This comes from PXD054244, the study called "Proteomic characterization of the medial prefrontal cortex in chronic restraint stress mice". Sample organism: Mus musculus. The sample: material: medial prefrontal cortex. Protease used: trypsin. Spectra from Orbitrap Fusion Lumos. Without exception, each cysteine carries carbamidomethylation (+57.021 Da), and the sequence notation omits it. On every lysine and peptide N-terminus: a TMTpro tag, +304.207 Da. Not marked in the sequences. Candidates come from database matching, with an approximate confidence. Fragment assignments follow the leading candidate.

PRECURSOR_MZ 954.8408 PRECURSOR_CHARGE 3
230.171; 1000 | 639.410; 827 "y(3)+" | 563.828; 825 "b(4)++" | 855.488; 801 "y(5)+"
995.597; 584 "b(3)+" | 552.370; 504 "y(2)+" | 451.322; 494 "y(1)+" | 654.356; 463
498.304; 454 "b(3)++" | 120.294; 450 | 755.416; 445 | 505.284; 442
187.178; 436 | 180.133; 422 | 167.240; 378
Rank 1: EKEMPVEGQDQQTDSTK - 0.90
Modifications: only the fixed ones
Molecular formula: C102[13C]21H203N25[15N]6O43S
Matched intensity: 53%
Protein: RAS protein activator like 2 (Rasal2, E9PW37)
Protein positions: 108-124
Organism: Mus musculus
Neutral mass: 2861.501 Da